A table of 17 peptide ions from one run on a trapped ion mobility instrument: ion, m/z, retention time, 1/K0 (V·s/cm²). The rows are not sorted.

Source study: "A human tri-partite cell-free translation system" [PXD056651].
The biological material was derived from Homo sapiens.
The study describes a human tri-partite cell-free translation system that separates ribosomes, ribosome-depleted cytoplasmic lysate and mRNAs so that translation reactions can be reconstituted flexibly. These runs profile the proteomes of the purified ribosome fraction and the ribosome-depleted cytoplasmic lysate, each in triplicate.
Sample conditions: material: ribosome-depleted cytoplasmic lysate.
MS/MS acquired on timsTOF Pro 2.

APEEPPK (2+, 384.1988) RT 10.6 min; 1/K0 = 0.702
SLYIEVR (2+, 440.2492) RT 52.2 min; 1/K0 = 0.809
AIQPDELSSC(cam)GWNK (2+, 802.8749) RT 56.5 min; 1/K0 = 1.043
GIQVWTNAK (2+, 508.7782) RT 45.8 min; 1/K0 = 0.855
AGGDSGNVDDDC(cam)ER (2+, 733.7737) RT 10.4 min; 1/K0 = 0.927
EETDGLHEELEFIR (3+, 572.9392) RT 70.4 min; 1/K0 = 0.843
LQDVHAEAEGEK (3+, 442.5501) RT 15.0 min; 1/K0 = 0.806
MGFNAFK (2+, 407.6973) RT 50.8 min; 1/K0 = 0.712
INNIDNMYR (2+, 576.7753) RT 39.1 min; 1/K0 = 0.877
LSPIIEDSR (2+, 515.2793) RT 44.1 min; 1/K0 = 0.838
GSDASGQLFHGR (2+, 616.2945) RT 24.4 min; 1/K0 = 0.909
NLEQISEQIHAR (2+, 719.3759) RT 47.2 min; 1/K0 = 0.979
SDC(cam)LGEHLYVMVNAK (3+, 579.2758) RT 66.9 min; 1/K0 = 0.825
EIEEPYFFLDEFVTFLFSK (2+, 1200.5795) RT 107.3 min; 1/K0 = 1.280
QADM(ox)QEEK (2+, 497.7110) RT 3.1 min; 1/K0 = 0.827
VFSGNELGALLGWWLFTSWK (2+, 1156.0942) RT 106.6 min; 1/K0 = 1.247
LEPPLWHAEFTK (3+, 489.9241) RT 69.7 min; 1/K0 = 0.808